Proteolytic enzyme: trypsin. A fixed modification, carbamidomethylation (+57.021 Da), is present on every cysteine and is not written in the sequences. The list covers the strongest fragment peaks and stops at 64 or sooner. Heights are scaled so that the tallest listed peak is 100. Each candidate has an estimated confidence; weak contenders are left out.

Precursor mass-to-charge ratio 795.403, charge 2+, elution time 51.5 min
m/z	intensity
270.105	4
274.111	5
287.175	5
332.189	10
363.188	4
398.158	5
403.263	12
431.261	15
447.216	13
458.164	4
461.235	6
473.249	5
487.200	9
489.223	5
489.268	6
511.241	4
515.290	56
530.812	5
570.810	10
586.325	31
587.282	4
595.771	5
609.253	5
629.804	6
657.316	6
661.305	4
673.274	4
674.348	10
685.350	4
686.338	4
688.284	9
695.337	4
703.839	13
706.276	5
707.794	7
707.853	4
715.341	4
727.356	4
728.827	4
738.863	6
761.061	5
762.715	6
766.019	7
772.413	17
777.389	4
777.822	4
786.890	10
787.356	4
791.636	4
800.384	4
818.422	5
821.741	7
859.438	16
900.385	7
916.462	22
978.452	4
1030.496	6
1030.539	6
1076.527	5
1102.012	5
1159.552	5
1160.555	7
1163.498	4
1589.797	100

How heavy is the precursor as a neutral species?
1588.791 Da = 2 × (m/z − 1.00728).

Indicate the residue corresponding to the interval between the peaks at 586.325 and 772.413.
Difference 186.088, in line with tryptophan (W) (residue mass 186.079).

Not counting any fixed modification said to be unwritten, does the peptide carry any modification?
No, there is none to report.

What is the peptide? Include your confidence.
IAFVENGSWAPTAAR
Confidence in the match: near certain, 99%

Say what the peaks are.
332.189 b3
431.261 b4
515.290 y5
586.325 y6
629.804 y12++
657.316 b6-NH3
674.348 b6
738.863 y14++
772.413 y7
786.890 precursor-NH3++
800.384 b8-H2O
859.438 y8
916.462 y9
1030.496 y10
1159.552 y11
1160.555 y11 iso1
1589.797 precursor

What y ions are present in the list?
y5, y6, y7, y8, y9, y10, y11, y12 and y14.

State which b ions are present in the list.
b3, b4 and b6.

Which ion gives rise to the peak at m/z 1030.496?
m/z 1030.496 = y10; the last 10 residues (NGSWAPTAAR), charge 1+.

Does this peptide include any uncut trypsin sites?
None present.